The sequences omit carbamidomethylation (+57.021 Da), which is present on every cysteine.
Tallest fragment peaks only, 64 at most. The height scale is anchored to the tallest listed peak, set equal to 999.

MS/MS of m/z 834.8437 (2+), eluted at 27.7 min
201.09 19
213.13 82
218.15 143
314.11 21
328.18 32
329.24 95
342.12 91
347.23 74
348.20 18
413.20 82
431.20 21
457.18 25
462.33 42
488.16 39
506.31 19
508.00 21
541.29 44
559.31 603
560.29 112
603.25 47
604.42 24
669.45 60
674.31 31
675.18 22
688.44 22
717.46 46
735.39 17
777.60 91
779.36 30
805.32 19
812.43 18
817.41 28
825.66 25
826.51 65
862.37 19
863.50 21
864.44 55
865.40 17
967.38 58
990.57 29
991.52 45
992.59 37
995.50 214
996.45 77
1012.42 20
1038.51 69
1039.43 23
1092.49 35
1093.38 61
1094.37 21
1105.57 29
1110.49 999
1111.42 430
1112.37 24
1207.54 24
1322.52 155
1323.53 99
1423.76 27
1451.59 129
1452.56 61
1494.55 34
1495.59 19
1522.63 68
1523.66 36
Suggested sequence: DTDRDNFMDPDEAK, 99%
Mods: none
Formula: C67H101N19O29S
Precursor neutral mass: 1667.673 Da
Fragment annotation:
  218.15 y2
  314.11 b3-18
  329.24 y3-18
  347.23 y3
  462.33 y4
  488.16 b4
  541.29 y5-18
  559.31 y5
  560.29 y5 M+1
  603.25 b5
  604.42 b5 M+1
  669.45 y11^2+
  674.31 y6
  777.60 y13^2+
  864.44 b7
  865.40 b7 M+1
  967.38 a8
  995.50 b8
  996.45 b8 M+1
  1092.49 b9-18
  1093.38 b9-17
  1094.37 b9-17 M+1
  1110.49 b9
  1111.42 b9 M+1
  1207.54 b10
  1322.52 b11
  1323.53 b11 M+1
  1451.59 b12
  1494.55 a13
  1522.63 b13
  1523.66 b13 M+1

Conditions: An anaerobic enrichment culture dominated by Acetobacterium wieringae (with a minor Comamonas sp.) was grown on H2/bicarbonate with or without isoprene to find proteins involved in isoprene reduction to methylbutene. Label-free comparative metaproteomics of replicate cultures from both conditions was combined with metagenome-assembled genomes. Conditions of this sample: organism: enrichment culture (Acetobacterium wieringae and Comamonas sp.); material: cells; medium: H2/bicarbonate minimal medium; treatment: isoprene; time: 10 days. Digestion was done with trypsin. Tandem mass spectra were obtained on Orbitrap Fusion Lumos by means of HCD fragmentation. Fragments were measured at unit resolution, so match them within 0.5 m/z.